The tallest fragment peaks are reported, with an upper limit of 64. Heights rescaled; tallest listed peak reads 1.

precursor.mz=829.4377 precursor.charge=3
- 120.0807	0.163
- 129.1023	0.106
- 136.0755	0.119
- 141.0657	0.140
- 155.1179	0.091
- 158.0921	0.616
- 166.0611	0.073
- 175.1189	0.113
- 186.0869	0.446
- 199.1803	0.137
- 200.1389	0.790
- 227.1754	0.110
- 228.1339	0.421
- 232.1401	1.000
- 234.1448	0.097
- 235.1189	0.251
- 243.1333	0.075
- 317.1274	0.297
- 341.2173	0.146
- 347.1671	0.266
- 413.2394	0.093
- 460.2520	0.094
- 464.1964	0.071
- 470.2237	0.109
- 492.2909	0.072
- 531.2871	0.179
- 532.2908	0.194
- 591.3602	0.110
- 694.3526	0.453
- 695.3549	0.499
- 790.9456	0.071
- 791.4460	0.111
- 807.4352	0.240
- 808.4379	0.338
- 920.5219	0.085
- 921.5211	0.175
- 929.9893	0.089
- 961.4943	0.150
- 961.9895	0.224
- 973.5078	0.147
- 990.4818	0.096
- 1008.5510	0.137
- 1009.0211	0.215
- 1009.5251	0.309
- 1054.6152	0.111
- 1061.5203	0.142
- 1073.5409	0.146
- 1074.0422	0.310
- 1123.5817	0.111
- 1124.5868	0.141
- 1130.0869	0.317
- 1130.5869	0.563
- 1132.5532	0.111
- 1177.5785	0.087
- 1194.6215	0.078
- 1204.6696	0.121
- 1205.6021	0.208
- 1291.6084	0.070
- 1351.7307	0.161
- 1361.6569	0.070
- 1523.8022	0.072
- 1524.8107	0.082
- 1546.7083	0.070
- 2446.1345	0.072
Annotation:
120.0807  imm(F)
136.0755  imm(Y)
158.0921  y1-NH3
175.1189  y1
200.1389  a2
228.1339  b2
232.1401  y2
341.2173  b3
492.2909  y4
591.3602  y5
790.9456  y13(2+)
791.4460  y13(2+) iso1
929.9893  y15(2+)
973.5078  y16(2+)
1009.0211  y17(2+)
1009.5251  y17(2+) iso1
1073.5409  y18(2+)
1074.0422  y18(2+) iso1
1130.0869  y19(2+)
1130.5869  y19(2+) iso1
1204.6696  y10
1351.7307  y11
Match: NILEASYDTKFEEINKVLFGR (confidence 0.99)
Modifications: none
Theoretical neutral mass: 2485.2853 Da
Precursor error: +2.4 ppm
Explained intensity: 48%
Observed mass: 2485.291 Da
Order not shown by the fragments: N1-I2, Y7-D8, T9-K10, E12-K16, L18-F19

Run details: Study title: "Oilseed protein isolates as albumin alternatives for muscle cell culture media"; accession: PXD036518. Sample details: organism: Glycine max; material: soybean protein isolate; extract: alkaline extraction, acid precipitation, soluble at pH 7.2, ultrafiltration 3 kDa. The proteins were cleaved with trypsin. Fragmentation by HCD; spectra measured on Orbitrap Exploris 480.